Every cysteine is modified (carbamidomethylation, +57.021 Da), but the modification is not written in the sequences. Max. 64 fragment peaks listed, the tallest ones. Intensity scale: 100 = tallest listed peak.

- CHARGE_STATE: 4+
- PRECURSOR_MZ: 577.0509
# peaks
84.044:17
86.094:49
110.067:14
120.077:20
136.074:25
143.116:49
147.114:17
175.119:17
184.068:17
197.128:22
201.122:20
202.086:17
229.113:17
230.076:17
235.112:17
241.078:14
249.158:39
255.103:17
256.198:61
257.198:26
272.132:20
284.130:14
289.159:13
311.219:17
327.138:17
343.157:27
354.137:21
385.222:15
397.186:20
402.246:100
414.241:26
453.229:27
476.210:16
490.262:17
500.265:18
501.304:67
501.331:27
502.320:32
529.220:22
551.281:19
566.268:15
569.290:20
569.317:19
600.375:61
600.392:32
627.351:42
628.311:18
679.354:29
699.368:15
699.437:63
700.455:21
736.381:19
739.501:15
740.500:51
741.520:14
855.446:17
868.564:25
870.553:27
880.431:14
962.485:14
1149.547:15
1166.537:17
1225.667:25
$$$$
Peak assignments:
mz,ion
86.094,immonium L/I
175.119,y1
202.086,a2
230.076,b2
272.132,y2-NH3
289.159,y2
343.157,b3
385.222,y3-NH3
402.246,y3
501.304,y4
529.220,b5
600.375,y5
699.437,y6
1225.667,y12
Leading candidate: NDLDAVALMHPDGSAVVVVLNR (0.90)
Modifications: none; Intensity explained: 32%; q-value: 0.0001; Taxon: Homo sapiens; Observed mass: 2304.174 Da

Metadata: Species sampled: Homo sapiens. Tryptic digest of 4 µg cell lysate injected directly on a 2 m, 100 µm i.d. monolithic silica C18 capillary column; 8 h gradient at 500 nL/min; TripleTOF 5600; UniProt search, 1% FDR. Proteolysis was carried out with trypsin. Measurements were performed with TripleTOF 5600 as the instrument.